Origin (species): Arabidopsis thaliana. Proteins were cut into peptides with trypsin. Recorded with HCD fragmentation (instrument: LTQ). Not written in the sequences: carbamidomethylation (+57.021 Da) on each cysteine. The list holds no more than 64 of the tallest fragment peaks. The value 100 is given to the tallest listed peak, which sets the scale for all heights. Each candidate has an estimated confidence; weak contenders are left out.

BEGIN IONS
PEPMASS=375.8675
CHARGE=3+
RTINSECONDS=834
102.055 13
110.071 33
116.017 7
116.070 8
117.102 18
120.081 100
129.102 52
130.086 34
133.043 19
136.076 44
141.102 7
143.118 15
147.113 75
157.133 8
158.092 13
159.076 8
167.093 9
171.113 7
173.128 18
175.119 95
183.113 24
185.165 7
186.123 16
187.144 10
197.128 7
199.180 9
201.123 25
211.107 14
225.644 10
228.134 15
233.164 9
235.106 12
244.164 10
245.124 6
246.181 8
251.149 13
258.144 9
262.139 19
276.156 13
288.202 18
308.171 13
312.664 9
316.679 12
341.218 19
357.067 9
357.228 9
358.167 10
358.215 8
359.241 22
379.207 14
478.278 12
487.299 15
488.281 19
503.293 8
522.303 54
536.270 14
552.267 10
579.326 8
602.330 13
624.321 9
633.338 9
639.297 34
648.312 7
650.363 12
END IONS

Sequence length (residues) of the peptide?
It contains 10 residues.

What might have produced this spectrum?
{"LHGAVCEALR": 0.99}

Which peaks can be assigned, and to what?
[(175.119, "y1+ +R"), (288.202, "y2+ +L"), (359.241, "y3+ +A"), (488.281, "y4+ +E"), (648.312, "y5+ +C"), (251.149, "b2+ +LH"), (308.171, "b3+ +G"), (379.207, "b4+ +A"), (478.278, "b5+ +V"), (158.092, "y1-NH3+"), (228.134, "int GAV"), (102.055, "Imm-E"), (110.071, "Imm-H"), (133.043, "Imm-C(cam)")]

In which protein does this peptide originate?
Alkane hydroxylase MAH1-like (C24_LOCUS20706, A0A5S9Y299), residues 371 to 380 (shared; other genes: 3).

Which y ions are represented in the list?
y1, y2, y3, y4 and y5.

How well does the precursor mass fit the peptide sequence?
The calculated m/z comes out at 375.8660, for an error of +4.1 ppm.